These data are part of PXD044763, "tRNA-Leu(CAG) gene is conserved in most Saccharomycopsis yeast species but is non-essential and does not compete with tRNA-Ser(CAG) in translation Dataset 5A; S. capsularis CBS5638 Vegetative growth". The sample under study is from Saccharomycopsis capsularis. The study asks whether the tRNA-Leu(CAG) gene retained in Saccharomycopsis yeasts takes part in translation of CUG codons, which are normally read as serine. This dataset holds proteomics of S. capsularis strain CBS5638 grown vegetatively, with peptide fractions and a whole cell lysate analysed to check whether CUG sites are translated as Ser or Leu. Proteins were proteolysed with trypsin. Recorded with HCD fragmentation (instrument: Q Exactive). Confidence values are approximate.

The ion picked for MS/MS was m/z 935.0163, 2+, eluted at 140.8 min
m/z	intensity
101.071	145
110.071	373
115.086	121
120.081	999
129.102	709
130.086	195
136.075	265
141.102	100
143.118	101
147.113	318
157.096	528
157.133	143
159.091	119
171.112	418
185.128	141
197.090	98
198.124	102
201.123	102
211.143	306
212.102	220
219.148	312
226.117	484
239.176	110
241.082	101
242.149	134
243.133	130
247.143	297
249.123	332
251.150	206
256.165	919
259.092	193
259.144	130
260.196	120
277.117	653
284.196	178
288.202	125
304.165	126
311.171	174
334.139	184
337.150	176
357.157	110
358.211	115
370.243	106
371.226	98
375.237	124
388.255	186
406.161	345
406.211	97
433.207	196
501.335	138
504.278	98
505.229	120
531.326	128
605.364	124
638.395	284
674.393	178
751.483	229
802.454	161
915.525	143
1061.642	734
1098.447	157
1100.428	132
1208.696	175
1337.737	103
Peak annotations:
* 147.113 = y1 +K
* 260.196 = y2 +L
* 388.255 = y3 +Q
* 501.335 = y4 +L
* 638.395 = y5 +H
* 751.483 = y6 +L
* 1061.642 = y9 +PNV
* 531.326 = y9^2+
* 1208.696 = y10 +F
* 1337.737 = y11 +E
* 157.096 = b2 +GV
* 256.165 = b3 +V
* 130.086 = y1-NH3
* 370.243 = y3-H2O
* 371.226 = y3-NH3
* 129.102 = a2
* 212.102 = int. PN
* 219.148 = int. VF-CO
* 241.082 = int. EE-H2O
* 242.149 = int. LQ
* 247.143 = int. VF
* 249.123 = int. FE-CO
* 251.150 = int. LH
* 259.092 = int. EE
* 277.117 = int. FE
* 311.171 = int. PNV
* 406.161 = int. FEE
* 505.229 = int. VFEE
* 674.393 = int. PNVLHL
* 101.071 = imm(Q)
* 110.071 = imm(H)
* 120.081 = imm(F)
Possible peptides:
#1 GVVFEEFPNVLHLQLK, 0.99
Calculated monoisotopic mass: 1868.0196 Da; Mass error: -0.8 ppm; Share of listed intensity explained: 66%; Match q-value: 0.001; Protein: ubiquitinyl hydrolase 1 (DASC09_042220, A0AAV5QPW6); Neutral mass: 1868.018 Da; Residues whose order the peaks leave open: G1-V2, F4-E5, P8-V10